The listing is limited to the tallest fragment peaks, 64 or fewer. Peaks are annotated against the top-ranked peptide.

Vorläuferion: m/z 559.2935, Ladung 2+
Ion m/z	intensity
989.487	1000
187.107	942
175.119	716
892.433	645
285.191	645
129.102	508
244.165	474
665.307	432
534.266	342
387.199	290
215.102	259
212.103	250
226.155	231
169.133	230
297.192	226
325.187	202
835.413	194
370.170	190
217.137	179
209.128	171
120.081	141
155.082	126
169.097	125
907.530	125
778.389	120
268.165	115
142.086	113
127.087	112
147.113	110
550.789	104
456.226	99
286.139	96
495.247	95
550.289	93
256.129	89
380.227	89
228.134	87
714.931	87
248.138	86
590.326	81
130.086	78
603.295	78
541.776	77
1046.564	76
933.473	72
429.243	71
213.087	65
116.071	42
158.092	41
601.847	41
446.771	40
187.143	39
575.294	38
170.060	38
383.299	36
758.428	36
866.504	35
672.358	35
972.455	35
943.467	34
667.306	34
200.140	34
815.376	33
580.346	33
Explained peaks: 175.119 [y1]; 387.199 [y3]; 534.266 [y4]; 665.307 [y5]; 778.389 [y6]; 835.413 [y7]; 892.433 [y8]; 989.487 [y9]; 495.247 [y9(2+)]; 226.155 [b2]; 943.467 [b9]; 158.092 [y1-NH3]; 370.170 [y3-NH3]; 972.455 [y9-NH3]; 209.128 [b2-NH3]; 550.289 [parent-H2O(2+)]; 127.087 [internal-PG-CO]; 155.082 [internal-PG]; 212.103 [internal-PGG]; 213.087 [internal-PD]; 228.134 [internal-GGL]; 325.187 [internal-PGGL]; 456.226 [internal-PGGLM]; 603.295 [internal-PGGLMF]; 120.081 [Imm-F]; 550.789 [parent-H2O(2+) 13C]
Assignment: KPGGLMFPDR
Conf.: 0.99
PTMs: none
Chemical formula: C50H80N14O13S
Calculated monoisotopic mass: 1116.5750 Da
Precursor mass error: -2.3 ppm
Explained intensity: 52%
Measured neutral mass: 1116.572 Da
Order not fixed by the main ion series: P8-D9

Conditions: In terms of species, the sample is from Homo sapiens. Ion dissociation was performed by HCD.